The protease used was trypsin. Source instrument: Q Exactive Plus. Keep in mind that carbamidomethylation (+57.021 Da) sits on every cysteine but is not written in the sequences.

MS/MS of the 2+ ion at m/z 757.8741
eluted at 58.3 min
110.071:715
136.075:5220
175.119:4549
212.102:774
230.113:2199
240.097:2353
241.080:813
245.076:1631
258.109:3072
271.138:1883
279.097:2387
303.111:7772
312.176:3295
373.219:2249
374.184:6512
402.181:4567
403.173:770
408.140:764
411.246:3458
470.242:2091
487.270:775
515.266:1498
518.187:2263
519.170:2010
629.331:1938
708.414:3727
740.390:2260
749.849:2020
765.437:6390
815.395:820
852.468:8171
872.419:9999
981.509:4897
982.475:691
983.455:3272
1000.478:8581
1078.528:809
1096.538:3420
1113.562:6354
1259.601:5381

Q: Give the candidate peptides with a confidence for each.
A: MGNVIQGGEGQAPTR - 0.99

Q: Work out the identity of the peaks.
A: y1 = 175.12 | y3 = 373.22 | y6 = 629.33 | y8 = 815.40 | y9 = 872.42 | y10 = 1000.48 | y11 = 1113.56 | b3 = 303.11 | b4 = 402.18 | b5 = 515.27 | y10-18 = 982.48 | y10-17 = 983.46 | y11-17 = 1096.54 | a4 = 374.18 | a5 = 487.27 | GNV internal = 271.14

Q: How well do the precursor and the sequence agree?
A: The mass error is +1.9 ppm, as the calculated m/z is 757.8726.

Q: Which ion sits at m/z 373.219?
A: The peak at m/z 373.219 is the ion y3, which here means the last 3 residues (PTR), charge 1+.

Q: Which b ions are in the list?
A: b3, b4 and b5.

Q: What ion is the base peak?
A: The peak at m/z 872.419 is y9: the last 9 residues (GGEGQAPTR), charge 1+.